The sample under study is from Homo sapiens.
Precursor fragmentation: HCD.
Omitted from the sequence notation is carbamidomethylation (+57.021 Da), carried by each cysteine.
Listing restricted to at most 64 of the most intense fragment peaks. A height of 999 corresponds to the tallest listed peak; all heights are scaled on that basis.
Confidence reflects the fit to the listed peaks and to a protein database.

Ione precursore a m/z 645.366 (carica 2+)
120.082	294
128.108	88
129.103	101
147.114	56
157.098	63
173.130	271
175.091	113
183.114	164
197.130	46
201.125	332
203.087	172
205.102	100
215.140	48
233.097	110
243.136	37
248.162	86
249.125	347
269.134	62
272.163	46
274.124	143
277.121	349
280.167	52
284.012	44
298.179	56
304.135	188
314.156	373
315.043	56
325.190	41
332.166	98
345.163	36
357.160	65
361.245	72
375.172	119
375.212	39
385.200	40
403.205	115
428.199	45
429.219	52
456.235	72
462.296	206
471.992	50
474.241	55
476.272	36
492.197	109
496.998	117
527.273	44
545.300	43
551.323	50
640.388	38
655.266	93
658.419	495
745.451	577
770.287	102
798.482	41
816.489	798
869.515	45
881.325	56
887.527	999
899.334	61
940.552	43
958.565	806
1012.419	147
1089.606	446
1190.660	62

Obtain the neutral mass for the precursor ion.
In daltons, 1288.717, from (m/z − 1.00728) × 2.

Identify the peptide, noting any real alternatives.
VTMAAASPVTLTK, 0.99

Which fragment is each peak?
y1-H2O+ 129.103, y1+ 147.114, a2+ 173.130, internal MA-CO 175.091, b2-H2O+ 183.114, internal PV 197.130, b2+ 201.125, internal MA 203.087, internal TM-CO 205.102, internal TL 215.140, internal TM 233.097, y2+ 248.162, internal MAA 274.124, internal PVT-H2O 280.167, internal PVT 298.179, internal TMA 304.135, b3-H2O+ 314.156, b3+ 332.166, internal MAAA 345.163, y3+ 361.245, internal TMAA 375.172, a4+ 375.212, b4+ 403.205, b5-H2O+ 456.235, y4+ 462.296, b5+ 474.241, b6-H2O+ 527.273, y6+ 658.419, y7+ 745.451, y8-H2O+ 798.482, y8+ 816.489, y9-H2O+ 869.515, y9+ 887.527, y10-H2O+ 940.552, y10+ 958.565, y11+ 1089.606, y12+ 1190.660

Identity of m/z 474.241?
It is b5+ at m/z 474.241: the first 5 residues (VTMAA), charge 1+.